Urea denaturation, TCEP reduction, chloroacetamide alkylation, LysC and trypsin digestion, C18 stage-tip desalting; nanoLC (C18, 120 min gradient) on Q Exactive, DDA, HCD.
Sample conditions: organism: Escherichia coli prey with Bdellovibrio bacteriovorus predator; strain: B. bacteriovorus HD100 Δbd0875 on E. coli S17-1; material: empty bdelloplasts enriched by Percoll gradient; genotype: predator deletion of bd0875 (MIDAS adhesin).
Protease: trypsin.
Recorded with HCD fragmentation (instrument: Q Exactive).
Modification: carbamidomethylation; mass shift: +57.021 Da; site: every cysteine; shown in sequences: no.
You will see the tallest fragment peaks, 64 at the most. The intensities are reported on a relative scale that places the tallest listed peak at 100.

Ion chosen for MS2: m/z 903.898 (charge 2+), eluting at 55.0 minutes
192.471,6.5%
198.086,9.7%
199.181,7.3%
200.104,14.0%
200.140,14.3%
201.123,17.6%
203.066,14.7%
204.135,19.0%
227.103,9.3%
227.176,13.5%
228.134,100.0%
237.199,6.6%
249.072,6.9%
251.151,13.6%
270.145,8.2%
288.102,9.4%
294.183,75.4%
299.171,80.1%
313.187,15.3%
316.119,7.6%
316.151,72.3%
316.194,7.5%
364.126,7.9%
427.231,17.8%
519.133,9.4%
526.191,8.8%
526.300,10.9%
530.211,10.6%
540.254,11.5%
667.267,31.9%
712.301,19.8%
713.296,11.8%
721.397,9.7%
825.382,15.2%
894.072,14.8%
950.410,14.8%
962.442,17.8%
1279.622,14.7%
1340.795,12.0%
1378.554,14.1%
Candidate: SDILGDEDHLGDMDFK (0.99)
PTMs: none
Formula: C76H115N19O30S
Theoretical neutral mass: 1805.7778 Da
Share of listed intensity explained: 31%
Observed mass: 1805.781 Da
Fragment assignments: 203.066 = b2 | 294.183 = y2 | 316.151 = b3 | 540.254 = y4 | 712.301 = y6 | 825.382 = y7 | 962.442 = y8 | 1378.554 = y12